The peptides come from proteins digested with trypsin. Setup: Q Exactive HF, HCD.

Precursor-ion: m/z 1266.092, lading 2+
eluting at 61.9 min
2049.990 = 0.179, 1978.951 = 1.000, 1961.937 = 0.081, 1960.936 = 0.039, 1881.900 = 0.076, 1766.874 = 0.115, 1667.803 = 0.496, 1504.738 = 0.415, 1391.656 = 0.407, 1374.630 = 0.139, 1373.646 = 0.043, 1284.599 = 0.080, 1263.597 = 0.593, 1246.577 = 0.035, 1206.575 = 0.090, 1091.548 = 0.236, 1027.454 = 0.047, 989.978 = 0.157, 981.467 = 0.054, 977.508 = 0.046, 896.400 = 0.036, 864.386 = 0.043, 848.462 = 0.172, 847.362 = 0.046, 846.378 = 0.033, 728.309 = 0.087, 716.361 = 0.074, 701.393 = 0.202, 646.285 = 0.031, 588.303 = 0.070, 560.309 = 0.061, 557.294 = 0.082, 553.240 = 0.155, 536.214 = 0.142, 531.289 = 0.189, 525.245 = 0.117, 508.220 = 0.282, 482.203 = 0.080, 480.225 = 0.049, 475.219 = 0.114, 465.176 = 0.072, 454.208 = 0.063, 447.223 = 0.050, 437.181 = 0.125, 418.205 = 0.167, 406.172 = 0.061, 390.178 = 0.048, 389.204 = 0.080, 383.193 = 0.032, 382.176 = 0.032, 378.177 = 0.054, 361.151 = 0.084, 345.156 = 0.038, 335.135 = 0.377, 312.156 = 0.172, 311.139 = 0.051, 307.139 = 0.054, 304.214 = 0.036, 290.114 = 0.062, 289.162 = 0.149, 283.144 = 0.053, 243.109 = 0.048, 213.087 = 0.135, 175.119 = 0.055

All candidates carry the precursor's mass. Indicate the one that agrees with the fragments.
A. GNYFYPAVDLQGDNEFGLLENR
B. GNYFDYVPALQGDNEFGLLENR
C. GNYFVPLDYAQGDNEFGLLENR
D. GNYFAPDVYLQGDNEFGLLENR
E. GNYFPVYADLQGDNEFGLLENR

Candidate D, GNYFAPDVYLQGDNEFGLLENR. Matched ions (b and y): 16 for A, 16 for B, 14 for C, 23 for D and 16 for E.

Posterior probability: 98%
Peaks accounted for: y1 = 175.119 | internal PD = 213.087 | internal YF-CO = 283.144 | y2 = 289.162 | a3 = 307.139 | internal YF = 311.139 | internal PDV = 312.156 | b3 = 335.135 | internal YFA = 382.176 | internal APDV = 383.193 | y3 = 418.205 | internal EFGL = 447.223 | a4 = 454.208 | b4-NH3 = 465.176 | internal PDVY = 475.219 | b4 = 482.203 | a5 = 525.245 | y4 = 531.289 | b5-NH3 = 536.214 | b5 = 553.240 | internal PDVYL = 588.303 | y6 = 701.393 | internal PDVYLQ = 716.361 | b8-H2O = 846.378 | b8-NH3 = 847.362 | y7 = 848.462 | b8 = 864.386 | y8 = 977.508 | y17-NH3(2+) = 981.467 | y17(2+) = 989.978 | b9 = 1027.454 | y9 = 1091.548 | y10 = 1206.575 | y11-NH3 = 1246.577 | y11 = 1263.597 | y12-H2O = 1373.646 | y12-NH3 = 1374.630 | y12 = 1391.656 | y13 = 1504.738 | y14 = 1667.803 | y15 = 1766.874 | y16 = 1881.900 | y17-H2O = 1960.936 | y17-NH3 = 1961.937 | y17 = 1978.951 | y18 = 2049.990